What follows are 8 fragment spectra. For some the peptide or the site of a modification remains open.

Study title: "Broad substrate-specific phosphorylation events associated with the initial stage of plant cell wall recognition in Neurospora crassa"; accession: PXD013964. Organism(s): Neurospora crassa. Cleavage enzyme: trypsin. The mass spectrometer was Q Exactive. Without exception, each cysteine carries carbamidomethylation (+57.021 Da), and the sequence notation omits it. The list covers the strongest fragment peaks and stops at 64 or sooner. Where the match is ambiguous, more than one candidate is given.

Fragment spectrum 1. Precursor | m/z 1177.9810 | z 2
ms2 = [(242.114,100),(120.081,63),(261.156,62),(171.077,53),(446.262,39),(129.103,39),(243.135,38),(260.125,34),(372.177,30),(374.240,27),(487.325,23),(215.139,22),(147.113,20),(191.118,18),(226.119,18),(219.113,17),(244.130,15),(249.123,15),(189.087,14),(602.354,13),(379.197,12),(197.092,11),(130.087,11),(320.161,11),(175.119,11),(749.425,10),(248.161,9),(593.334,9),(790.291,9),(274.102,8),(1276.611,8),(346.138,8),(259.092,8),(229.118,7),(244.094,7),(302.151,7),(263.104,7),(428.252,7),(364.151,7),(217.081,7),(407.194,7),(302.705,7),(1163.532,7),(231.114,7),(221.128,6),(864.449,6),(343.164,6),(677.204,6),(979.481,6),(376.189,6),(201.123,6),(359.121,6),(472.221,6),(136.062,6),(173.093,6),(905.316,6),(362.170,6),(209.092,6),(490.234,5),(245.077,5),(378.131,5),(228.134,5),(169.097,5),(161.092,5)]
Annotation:
147.113,y1
261.156,y2
374.240,y3
487.325,y4
602.354,y5
749.425,y6
864.449,y7
979.481,y8
189.087,b2
260.125,b3
407.194,b4
129.103,y1-H2O
130.087,y1-NH3
244.130,y2-NH3
1163.532,y10-H3PO4
1276.611,y11-H3PO4
171.077,b2-H2O
242.114,b3-H2O
490.234,b5-H2O
161.092,a2
379.197,a4
173.093,internal-TA
191.118,internal-AF-CO
201.123,internal-DL-CO
217.081,internal-TD
219.113,internal-AF
221.128,internal-FT-CO
228.134,internal-LN
229.118,internal-DL
231.114,internal-FT-H2O
244.094,internal-DGA
249.123,internal-FT
263.104,internal-DF
274.102,internal-TDG
302.151,internal-TAF-H2O
320.161,internal-TAF
346.138,internal-FTD-H2O
359.121,internal-DGAD
364.151,internal-FTD
376.189,internal-FDL
378.131,internal-DDF
120.081,F immonium
Possible peptides: {"STAFTDGADDLS[Phospho]DDDFDLLNK": "98%"}

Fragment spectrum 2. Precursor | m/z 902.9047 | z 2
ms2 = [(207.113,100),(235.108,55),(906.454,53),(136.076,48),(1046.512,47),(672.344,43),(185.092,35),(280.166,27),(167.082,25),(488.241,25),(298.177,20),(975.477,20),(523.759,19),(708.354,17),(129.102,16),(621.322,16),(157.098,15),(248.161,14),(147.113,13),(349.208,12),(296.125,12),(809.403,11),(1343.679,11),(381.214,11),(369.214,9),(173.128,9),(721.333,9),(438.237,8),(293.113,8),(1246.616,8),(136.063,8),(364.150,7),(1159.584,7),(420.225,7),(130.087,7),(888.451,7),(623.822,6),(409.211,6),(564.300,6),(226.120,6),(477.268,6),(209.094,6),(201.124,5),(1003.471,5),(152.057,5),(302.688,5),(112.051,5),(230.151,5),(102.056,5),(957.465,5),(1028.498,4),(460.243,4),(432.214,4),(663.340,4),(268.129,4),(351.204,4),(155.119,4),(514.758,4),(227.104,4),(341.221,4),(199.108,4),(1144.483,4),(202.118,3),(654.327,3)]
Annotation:
147.113,y1
248.161,y2
349.208,y3
477.268,y4
564.300,y5
621.322,y6
708.354,y7
809.403,y8
906.454,y9
1144.483,y11
721.333,y14(2+)
235.108,b2
364.150,b3
129.102,y1-H2O
130.087,y1-NH3
230.151,y2-H2O
460.243,y4-NH3
888.451,y9-H2O
975.477,y10-H3PO4
488.241,y10-H3PO4(2+)
1046.512,y11-H3PO4
523.759,y11-H3PO4(2+)
623.822,y13-H3PO4(2+)
1343.679,y14-H3PO4
672.344,y14-H3PO4(2+)
207.113,a2
157.098,internal-PS-CO
167.082,internal-PS-H2O
173.128,internal-SL-CO
185.092,internal-PS
199.108,internal-PT
201.124,internal-SL
209.094,internal-EP-H2O
227.104,internal-EP
280.166,internal-PSL-H2O
293.113,internal-YE
298.177,internal-PSL
369.214,internal-PSLA
102.056,E immonium
136.076,Y immonium
Possible peptides: {"AYEPSLAS[Phospho]PTSGSQTTK": "99%"}

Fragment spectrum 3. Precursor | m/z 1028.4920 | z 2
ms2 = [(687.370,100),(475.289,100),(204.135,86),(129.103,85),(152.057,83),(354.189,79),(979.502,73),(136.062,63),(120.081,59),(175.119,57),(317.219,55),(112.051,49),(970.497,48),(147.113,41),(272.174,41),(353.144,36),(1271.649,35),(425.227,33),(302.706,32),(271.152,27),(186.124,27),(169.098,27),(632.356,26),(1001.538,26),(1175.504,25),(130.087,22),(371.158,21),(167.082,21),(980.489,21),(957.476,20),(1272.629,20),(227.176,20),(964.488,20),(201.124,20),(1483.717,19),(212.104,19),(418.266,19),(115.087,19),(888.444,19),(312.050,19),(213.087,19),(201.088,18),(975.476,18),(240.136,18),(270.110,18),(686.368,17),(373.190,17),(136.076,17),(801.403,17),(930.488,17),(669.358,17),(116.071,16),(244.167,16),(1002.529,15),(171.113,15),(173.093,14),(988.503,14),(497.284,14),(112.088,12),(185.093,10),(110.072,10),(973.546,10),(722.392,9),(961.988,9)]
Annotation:
147.113,y1
204.135,y2
317.219,y3
418.266,y4
475.289,y5
687.370,y7
888.444,y9
975.476,y10
271.152,b2
129.103,y1-H2O
130.087,y1-NH3
186.124,y2-H2O
669.358,y7-H2O
354.189,b3-H3PO4
425.227,b4-H3PO4
1483.717,b15-H3PO4
979.502,prec-H3PO4(2+)
270.110,internal-PDG
371.158,internal-PDGT
112.088,R-NH3 immonium
Possible peptides: {"RNT[Phospho]ASSVATLSSNPDGTLGK": "55%", "RNTASS[Phospho]VATLSSNPDGTLGK": "20%", "RNTAS[Phospho]SVATLSSNPDGTLGK": "10%", "RNTASSVAT[Phospho]LSSNPDGTLGK": "5%"}
Too few site-determining ions to place the modification firmly.

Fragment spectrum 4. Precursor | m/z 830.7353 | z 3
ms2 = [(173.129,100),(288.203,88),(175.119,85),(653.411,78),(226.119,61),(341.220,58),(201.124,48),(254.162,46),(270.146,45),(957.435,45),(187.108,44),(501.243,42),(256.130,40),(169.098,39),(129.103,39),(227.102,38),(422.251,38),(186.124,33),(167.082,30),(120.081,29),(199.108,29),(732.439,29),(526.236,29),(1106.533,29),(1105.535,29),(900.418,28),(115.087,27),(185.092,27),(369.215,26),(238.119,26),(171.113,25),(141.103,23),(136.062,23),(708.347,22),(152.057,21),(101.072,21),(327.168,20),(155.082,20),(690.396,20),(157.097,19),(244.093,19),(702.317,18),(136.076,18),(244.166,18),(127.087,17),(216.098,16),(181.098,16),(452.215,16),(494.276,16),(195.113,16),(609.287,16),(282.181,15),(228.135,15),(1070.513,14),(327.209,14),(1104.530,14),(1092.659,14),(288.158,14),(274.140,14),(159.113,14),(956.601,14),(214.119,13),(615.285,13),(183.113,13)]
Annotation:
175.119,y1
501.243,y5
615.285,y6
702.317,y7
900.418,y9
957.435,y10
1070.513,y11
201.124,b2
288.158,b3
183.113,b2-H2O
270.146,b3-H2O
369.215,b4-H2O
173.129,a2
228.135,internal-GLG
238.119,internal-SPA-H2O
256.130,internal-SPA
274.140,internal-SVS
282.181,internal-PAL
Possible peptides: {"SISVSPALSGLGS[Phospho]PSLGPTSNGPGDR": "55%", "SISVSPALS[Phospho]GLGSPSLGPTSNGPGDR": "10%", "SISVSPALSGLGSPS[Phospho]LGPTSNGPGDR": "10%", "SISVS[Phospho]PALSGLGSPSLGPTSNGPGDR": "5%"}
Too few site-determining ions to place the modification firmly.

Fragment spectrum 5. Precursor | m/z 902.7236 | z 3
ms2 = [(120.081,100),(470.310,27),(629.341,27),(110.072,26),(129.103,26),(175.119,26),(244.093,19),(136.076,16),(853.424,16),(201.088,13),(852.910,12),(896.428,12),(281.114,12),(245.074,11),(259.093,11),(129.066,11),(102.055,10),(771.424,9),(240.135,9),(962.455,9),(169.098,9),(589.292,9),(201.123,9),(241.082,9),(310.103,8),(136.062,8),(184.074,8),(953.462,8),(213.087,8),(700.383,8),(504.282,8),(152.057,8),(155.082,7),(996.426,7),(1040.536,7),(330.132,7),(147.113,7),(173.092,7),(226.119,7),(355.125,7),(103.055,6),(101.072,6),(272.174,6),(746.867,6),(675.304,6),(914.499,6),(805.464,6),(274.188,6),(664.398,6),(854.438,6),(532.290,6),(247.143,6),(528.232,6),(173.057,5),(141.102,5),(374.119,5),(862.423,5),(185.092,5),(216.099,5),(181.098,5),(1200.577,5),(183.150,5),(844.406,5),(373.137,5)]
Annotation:
175.119,y1
272.174,y2
532.290,y4
629.341,y5
700.383,y6
771.424,y7
1200.577,y11
996.426,b9
240.135,internal-AAP
101.072,Q immonium
110.072,H immonium
120.081,F immonium
136.076,Y immonium
Possible peptides: {"FSSASHNQHPM[Oxidation]VS[Phospho]PSNMAAPPYPR": "70%", "FSSASHNQHPMVS[Phospho]PSNM[Oxidation]AAPPYPR": "10%"}
Too few site-determining ions to place the modification firmly.

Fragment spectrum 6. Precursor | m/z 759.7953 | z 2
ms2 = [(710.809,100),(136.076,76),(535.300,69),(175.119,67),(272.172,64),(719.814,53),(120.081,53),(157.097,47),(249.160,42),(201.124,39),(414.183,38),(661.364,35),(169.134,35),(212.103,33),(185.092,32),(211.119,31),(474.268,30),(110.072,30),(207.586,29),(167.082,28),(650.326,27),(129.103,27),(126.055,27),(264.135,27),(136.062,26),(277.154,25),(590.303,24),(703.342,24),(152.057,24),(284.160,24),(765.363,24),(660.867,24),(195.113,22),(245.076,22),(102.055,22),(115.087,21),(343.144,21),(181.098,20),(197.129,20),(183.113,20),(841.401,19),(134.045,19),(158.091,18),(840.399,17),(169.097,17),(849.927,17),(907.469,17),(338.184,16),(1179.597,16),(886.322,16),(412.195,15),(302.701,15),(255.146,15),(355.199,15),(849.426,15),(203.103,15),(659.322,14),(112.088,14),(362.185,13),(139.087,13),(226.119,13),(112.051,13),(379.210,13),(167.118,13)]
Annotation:
175.119,y1
379.210,y3
535.300,y5
650.326,y6
765.363,y7
158.091,y1-NH3
362.185,y3-NH3
211.119,b2-NH3
412.195,b4-H3PO4
886.322,b8-H3PO4
710.809,prec-H3PO4(2+)
102.055,E immonium
112.088,R-NH3 immonium
120.081,F immonium
Possible peptides: {"ARS[Phospho]DEDDDGVFGR": "99%"}

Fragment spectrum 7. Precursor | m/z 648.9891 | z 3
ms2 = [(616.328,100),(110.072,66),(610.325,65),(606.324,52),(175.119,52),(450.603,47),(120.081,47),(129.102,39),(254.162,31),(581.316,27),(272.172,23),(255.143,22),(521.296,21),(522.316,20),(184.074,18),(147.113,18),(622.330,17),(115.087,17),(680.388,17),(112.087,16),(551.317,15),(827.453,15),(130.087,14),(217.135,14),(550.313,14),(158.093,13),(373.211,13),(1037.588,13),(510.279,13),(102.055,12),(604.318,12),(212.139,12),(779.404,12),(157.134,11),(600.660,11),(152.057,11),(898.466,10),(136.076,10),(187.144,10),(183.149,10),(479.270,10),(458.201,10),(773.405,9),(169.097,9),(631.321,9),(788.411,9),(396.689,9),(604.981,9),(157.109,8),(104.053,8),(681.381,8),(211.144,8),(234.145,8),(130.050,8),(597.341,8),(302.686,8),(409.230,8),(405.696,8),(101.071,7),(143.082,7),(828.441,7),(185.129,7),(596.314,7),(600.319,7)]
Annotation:
175.119,y1
272.172,y2
409.230,y3
510.279,y4
581.316,y5
680.388,y6
827.453,y7
1037.588,y9
521.296,y13(3+)
130.050,b1
157.109,y1-H2O
158.093,y1-NH3
254.162,y2-H2O
255.143,y2-NH3
405.696,b7-H3PO4(2+)
788.411,b14-H3PO4(2+)
102.055,a1
616.328,prec-H3PO4(3+)
110.072,H immonium
112.087,R-NH3 immonium
120.081,F immonium
Possible peptides: {"[Acetyl]-SSS[Phospho]PDRRPIFVATHPR": "65%", "[Acetyl]-SS[Phospho]SPDRRPIFVATHPR": "25%", "[Acetyl]-S[Phospho]SSPDRRPIFVATHPR": "5%"}
Too few site-determining ions to place the modification firmly.

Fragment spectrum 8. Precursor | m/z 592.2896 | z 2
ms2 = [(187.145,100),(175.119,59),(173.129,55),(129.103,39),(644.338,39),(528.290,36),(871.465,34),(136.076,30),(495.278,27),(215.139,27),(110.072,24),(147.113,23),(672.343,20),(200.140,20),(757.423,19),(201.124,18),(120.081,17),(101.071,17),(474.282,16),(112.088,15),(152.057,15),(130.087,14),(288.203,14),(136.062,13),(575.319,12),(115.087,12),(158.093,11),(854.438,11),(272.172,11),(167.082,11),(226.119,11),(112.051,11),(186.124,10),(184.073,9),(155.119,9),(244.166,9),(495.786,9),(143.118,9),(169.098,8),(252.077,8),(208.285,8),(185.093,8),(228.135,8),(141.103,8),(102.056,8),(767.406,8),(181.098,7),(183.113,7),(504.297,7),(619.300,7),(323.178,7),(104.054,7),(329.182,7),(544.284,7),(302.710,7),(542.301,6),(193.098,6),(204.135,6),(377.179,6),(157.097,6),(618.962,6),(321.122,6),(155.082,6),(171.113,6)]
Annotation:
175.119,y1
288.203,y2
575.319,y5
215.139,b2
329.182,b3
158.093,y1-NH3
644.338,y6-H3PO4
757.423,y7-H3PO4
871.465,y8-H3PO4
187.145,a2
102.056,E immonium
112.088,R-NH3 immonium
Possible peptides: {"TLNIS[Phospho]GTELR": "98%"}